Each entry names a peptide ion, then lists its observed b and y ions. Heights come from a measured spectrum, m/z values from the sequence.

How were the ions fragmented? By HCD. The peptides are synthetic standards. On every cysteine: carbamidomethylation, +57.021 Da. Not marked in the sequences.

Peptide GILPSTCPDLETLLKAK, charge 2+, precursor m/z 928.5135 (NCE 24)
(147.113 1) [y1]
(171.113 5) [b2]
(218.150 2) [y2]
(284.197 7) [b3]
(346.245 2) [y3]
(381.250 1) [b4]
(459.329 2) [y4]
(569.329 1) [b6]
(673.461 1) [y6]
(694.876 2) [y12(2+)]
(729.360 4) [b7]
(738.392 1) [y13(2+)]
(786.919 100) [y14(2+)]
(802.503 1) [y7]
(843.461 21) [y15(2+)]
(915.587 2) [y8]
(941.440 1) [b9]
(1127.667 11) [y10]
(1284.614 1) [b12]
(1287.698 4) [y11]
(1388.745 3) [y12]
(1475.777 2) [y13]
(1572.830 16) [y14]

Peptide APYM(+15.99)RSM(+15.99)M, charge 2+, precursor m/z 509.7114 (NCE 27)
(150.058 2) [y1]
(169.097 15) [b2]
(297.094 2) [y2]
(332.160 2) [b3]
(361.668 1) [b6(2+)]
(425.666 8) [y6(2+)]
(435.186 9) [b7(2+)]
(474.193 100) [y7(2+)]
(540.227 5) [y4]
(635.297 1) [b5]
(687.262 12) [y5]
(722.329 3) [b6]
(850.326 31) [y6]
(869.364 2) [b7]
(947.378 4) [y7]

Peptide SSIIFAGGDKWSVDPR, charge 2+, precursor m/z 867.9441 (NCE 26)
(272.172 100) [y2]
(288.155 4) [b3]
(387.199 1) [y3]
(401.239 2) [b4]
(573.299 1) [y5]
(667.828 1) [y12(2+)]
(724.370 2) [y13(2+)]
(759.378 1) [y6]
(1059.522 3) [y9]
(1116.543 7) [y10]
(1162.589 1) [b11]
(1187.580 5) [y11]
(1334.649 4) [y12]
(1463.717 34) [b14]

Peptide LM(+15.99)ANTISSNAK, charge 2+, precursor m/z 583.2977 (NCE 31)
(147.113 36) [y1]
(218.150 57) [y2]
(261.127 37) [b2]
(332.164 8) [b3]
(419.225 12) [y4]
(506.257 50) [y5]
(526.756 17) [y10(2+)]
(619.341 22) [y6]
(720.389 20) [y7]
(834.432 33) [y8]
(905.469 100) [y9]
(948.445 37) [b9]

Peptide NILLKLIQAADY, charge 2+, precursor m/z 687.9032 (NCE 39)
(182.081 77) [y1]
(228.134 100) [b2]
(297.108 59) [y2]
(341.218 67) [b3]
(404.786 1) [b7(2+)]
(439.182 1) [y4]
(454.302 14) [b4]
(468.816 1) [b8(2+)]
(567.241 2) [y5]
(582.397 3) [b5]
(680.325 1) [y6]
(695.481 14) [b6]
(808.565 4) [b7]
(921.504 2) [y8]
(936.624 2) [b8]
(1007.661 1) [b9]
(1034.588 2) [y9]
(1078.698 1) [b10]
(1147.672 2) [y10]
(1193.725 1) [b11]

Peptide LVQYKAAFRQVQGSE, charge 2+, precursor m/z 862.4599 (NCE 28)
(148.060 7) [y1]
(213.160 29) [b2]
(235.092 6) [y2]
(341.218 100) [b3]
(420.173 26) [y4]
(504.282 21) [b4]
(519.241 4) [y5]
(539.314 2) [b9(2+)]
(603.343 5) [b10(2+)]
(610.823 21) [y11(2+)]
(632.377 8) [b5]
(647.299 4) [y6]
(652.877 12) [b11(2+)]
(692.354 21) [y12(2+)]
(703.414 29) [b6]
(716.907 49) [b12(2+)]
(745.417 18) [b13(2+)]
(756.384 61) [y13(2+)]
(774.451 15) [b7]
(788.933 23) [b14(2+)]
(803.401 22) [y7]
(805.918 22) [y14(2+)]
(921.519 5) [b8]
(950.469 30) [y8]
(1021.506 46) [y9]
(1077.620 8) [b9]
(1092.543 96) [y10]
(1205.679 5) [b10]
(1220.638 40) [y11]
(1304.747 18) [b11]
(1383.702 31) [y12]
(1432.806 3) [b12]
(1511.760 9) [y13]

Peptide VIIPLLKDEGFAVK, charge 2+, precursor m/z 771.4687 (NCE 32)
(147.113 13) [y1]
(213.160 83) [b2]
(246.181 7) [y2]
(317.218 3) [y3]
(326.244 7) [b3]
(423.297 4) [b4]
(447.240 2) [y8(2+)]
(464.287 1) [y4]
(503.782 4) [y9(2+)]
(521.308 6) [y5]
(536.381 2) [b5]
(560.324 5) [y10(2+)]
(608.850 100) [y11(2+)]
(613.363 1) [b11(2+)]
(649.465 1) [b6]
(650.351 11) [y6]
(665.392 22) [y12(2+)]
(765.378 14) [y7]
(892.587 1) [b8]
(893.473 19) [y8]
(1006.557 17) [y9]
(1119.641 8) [y10]
(1216.694 71) [y11]
(1329.778 7) [y12]

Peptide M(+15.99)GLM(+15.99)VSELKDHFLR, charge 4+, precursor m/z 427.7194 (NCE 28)
(175.119 16) [y1]
(205.064 6) [b2]
(218.139 8) [y3(2+)]
(286.669 9) [y4(2+)]
(288.203 23) [y2]
(310.184 23) [y7(3+)]
(318.148 14) [b3]
(344.182 3) [y5(2+)]
(353.198 5) [y8(3+)]
(382.208 19) [y9(3+)]
(408.230 32) [y6(2+)]
(415.231 7) [y10(3+)]
(435.271 26) [y3]
(464.243 19) [y11(3+)]
(464.772 55) [y7(2+)]
(465.184 27) [b4]
(501.938 10) [y12(3+)]
(520.945 4) [y13(3+)]
(529.293 32) [y8(2+)]
(572.330 19) [y4]
(572.809 100) [y9(2+)]
(622.343 29) [y10(2+)]
(687.357 32) [y5]
(695.861 15) [y11(2+)]
(815.452 11) [y6]
(928.536 3) [y7]

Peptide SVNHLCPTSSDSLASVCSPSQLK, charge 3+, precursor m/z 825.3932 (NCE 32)
(147.113 23) [y1]
(187.108 11) [b2]
(260.197 14) [y2]
(410.205 15) [y7(2+)]
(438.210 23) [b4]
(475.287 13) [y4]
(551.294 33) [b5]
(572.340 78) [y5]
(599.761 11) [b11(2+)]
(643.278 34) [b12(2+)]
(659.372 46) [y6]
(711.324 100) [b6]
(819.403 96) [y7]
(909.425 17) [b8]
(918.471 37) [y8]
(996.457 13) [b9]
(1005.503 87) [y9]
(1076.541 74) [y10]
(1083.489 13) [b10]
(1198.516 18) [b11]
(1285.548 26) [b12]

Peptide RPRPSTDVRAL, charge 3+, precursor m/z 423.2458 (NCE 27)
(132.102 5) [y1]
(203.139 2) [y2]
(205.635 8) [b3(2+)]
(254.161 4) [b2]
(297.677 2) [b5(2+)]
(359.240 2) [y3]
(405.714 100) [b7(2+)]
(410.262 2) [b3]
(429.738 4) [y8(2+)]
(455.249 6) [b8(2+)]
(458.309 65) [y4]
(507.788 2) [y9(2+)]
(556.315 30) [y10(2+)]
(573.336 10) [y5]
(761.415 2) [y7]
(858.468 7) [y8]

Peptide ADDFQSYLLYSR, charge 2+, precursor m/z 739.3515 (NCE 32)
(175.119 7) [y1]
(187.071 14) [b2]
(262.151 19) [y2]
(302.098 55) [b3]
(425.214 30) [y3]
(449.167 7) [b4]
(538.298 31) [y4]
(577.225 3) [b5]
(651.382 33) [y5]
(664.257 2) [b6]
(814.446 34) [y6]
(827.321 1) [b7]
(901.478 100) [y7]
(940.405 1) [b8]
(1029.536 54) [y8]
(1176.605 11) [y9]
(1291.632 7) [y10]
(1406.659 1) [y11]